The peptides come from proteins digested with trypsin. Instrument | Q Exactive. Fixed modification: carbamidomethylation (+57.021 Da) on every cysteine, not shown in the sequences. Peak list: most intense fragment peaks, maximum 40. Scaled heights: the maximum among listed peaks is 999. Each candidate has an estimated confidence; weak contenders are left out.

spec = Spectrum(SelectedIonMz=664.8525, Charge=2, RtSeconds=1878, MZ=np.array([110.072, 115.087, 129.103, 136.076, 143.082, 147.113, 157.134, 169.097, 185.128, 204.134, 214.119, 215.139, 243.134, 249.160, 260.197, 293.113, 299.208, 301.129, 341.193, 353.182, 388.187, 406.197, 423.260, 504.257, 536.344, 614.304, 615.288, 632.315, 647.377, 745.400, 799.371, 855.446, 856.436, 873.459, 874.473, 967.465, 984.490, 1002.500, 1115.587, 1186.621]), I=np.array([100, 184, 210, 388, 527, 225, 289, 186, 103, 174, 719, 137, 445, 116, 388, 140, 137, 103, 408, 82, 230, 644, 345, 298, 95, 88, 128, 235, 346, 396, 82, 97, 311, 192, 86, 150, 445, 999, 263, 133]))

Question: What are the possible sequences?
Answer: AAAIEQLQYHGK
Certainty: 99%

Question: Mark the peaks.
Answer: {"Imm-H": 110.072, "a2": 115.087, "y1-H2O": 129.103, "Imm-Y": 136.076, "b2": 143.082, "y1": 147.113, "int. AI-CO": 157.134, "int. AI": 185.128, "y2": 204.134, "b3": 214.119, "int. IE-CO": 215.139, "int. IE": 243.134, "int. YH": 301.129, "y3": 341.193, "y4": 504.257, "y5-NH3": 615.288, "y5": 632.315, "y6": 745.400, "y7-NH3": 856.436, "y7": 873.459, "y8-H2O": 984.490, "y8": 1002.500, "y9": 1115.587, "y10": 1186.621}

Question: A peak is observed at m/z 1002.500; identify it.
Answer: mz=1002.500; ion=y8; description=the last 8 residues (EQLQYHGK), charge 1+

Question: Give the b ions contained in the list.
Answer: b2 and b3.